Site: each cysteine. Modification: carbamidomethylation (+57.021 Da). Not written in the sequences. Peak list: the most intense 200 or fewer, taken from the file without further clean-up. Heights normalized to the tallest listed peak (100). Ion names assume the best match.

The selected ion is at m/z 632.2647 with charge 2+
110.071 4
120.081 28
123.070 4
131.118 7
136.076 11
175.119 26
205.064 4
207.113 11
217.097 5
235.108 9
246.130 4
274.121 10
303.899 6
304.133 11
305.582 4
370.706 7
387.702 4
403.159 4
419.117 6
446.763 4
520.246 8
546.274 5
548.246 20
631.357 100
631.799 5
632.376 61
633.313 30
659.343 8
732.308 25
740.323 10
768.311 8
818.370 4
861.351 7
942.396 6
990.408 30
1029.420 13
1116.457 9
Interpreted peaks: y1 = 175.12, y6 = 732.31, y7 = 861.35, y8 = 990.41, b2 = 274.12, b3 = 403.16, a2 = 246.13
Peptide call: ICEEPTDEDR
Confidence: 90%
Not ruled out: none
Elemental formula: C49H78N14O23S
Theoretical neutral mass: 1262.5085 Da
Error: +5.0 ppm
Share of listed intensity explained: 21%
Backbone bonds with an ion: 4 of 9
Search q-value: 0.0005
Neutral mass: 1262.515 Da

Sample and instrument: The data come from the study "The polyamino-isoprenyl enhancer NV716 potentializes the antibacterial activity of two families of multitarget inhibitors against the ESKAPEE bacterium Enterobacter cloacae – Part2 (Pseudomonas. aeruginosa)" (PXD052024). Organism of origin: Pseudomonas aeruginosa BWHPSA046. Conditions of this sample: strain: PAO1; material: total cell lysate; extract: streptavidin enrichment of desthiobiotin-clicked proteins. Cleaved with trypsin. Acquisition instrument: Q Exactive Plus. Note that fragments of known charge are reported as if singly charged.